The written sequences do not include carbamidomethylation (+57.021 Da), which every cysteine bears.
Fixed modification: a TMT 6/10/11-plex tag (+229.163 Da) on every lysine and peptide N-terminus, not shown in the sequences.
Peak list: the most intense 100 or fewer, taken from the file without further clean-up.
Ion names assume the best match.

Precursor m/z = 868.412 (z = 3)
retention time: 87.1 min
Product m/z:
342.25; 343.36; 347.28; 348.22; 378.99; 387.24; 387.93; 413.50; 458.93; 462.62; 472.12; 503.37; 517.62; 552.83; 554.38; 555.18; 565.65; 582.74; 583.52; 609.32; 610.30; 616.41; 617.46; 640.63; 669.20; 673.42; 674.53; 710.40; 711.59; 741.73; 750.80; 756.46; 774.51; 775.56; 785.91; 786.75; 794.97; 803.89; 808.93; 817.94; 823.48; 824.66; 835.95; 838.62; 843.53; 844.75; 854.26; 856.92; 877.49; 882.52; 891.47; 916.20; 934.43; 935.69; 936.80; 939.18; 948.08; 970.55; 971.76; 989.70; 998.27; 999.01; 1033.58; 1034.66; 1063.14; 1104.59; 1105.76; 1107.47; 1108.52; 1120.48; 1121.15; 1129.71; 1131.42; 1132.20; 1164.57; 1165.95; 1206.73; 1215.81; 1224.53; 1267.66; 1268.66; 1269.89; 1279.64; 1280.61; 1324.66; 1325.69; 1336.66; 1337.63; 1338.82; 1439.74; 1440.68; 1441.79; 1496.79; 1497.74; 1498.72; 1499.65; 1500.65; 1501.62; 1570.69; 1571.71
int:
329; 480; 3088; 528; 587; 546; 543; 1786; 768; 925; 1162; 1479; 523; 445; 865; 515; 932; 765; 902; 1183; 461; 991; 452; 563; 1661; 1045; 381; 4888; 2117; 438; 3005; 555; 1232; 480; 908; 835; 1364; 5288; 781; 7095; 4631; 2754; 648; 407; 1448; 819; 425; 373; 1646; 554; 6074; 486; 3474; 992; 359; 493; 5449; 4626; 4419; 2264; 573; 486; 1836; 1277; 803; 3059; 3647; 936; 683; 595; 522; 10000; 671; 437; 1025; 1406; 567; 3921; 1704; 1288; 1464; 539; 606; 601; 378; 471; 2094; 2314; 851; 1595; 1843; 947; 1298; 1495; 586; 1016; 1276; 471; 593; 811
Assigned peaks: y3 +GDR (347.28), y5 +FD (609.32), y6 +T (710.40), y7 +I (823.48), y8 +F (970.55), y9 +H (1107.47), y9++ (554.38), y10 +G (1164.57), y10++ (582.74), y11 +D (1279.64), y12 +G (1336.66), y12++ (669.20), y13 +Y (1499.65), y13++ (750.80), y14 +A (1570.69), y14++ (785.91), b1 +L (343.36), b2 +C (503.37), b3 +L (616.41), b4 +G (673.42), b5 +T (774.51), b6 +C (934.43), b7 +V (1033.58), b8 +A (1104.59), b9 +Y (1267.66), b10 +G (1324.66), b11 +D (1439.74), b12 +G (1496.79), b16++ (998.27), b5-H2O (756.46), y5 isotope (610.30), b3 isotope (617.46), b4 isotope (674.53), y6 isotope (711.59), b5 isotope (775.56), y7 isotope (824.66), b7 isotope (1034.66), y9 isotope (1108.52), y11 isotope (1280.61), b12 isotope (1497.74)
Peptide matches:
  LCLGTCVAYGDGHFITFDGDR | 99%
Modifications: only the fixed ones; Theoretical neutral mass: 2602.2147 Da; Backbone bonds with an ion: 17 of 20; Protein match: Mucin-5B (MUC5B, Q9HC84); Position in protein: 890-910; Species: Homo sapiens; Measured neutral mass: 2602.214 Da; Order taken from the database: F17-D18, G19-R21

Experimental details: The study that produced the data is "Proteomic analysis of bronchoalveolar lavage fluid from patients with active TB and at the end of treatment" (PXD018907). The sample derives from Homo sapiens. Experimental condition: material: bronchoalveolar lavage fluid supernatant; mixed groups: active TB pretreatment and end of treatment in one TMT set; extract: albumin and IgG depleted, C18 StageTip fractionated peptides; fraction: fraction 6. Proteins were subjected to digestion with trypsin. Instrument: Orbitrap Fusion Lumos; fragmentation: CID. Expect fragment mass errors of up to 0.5 m/z.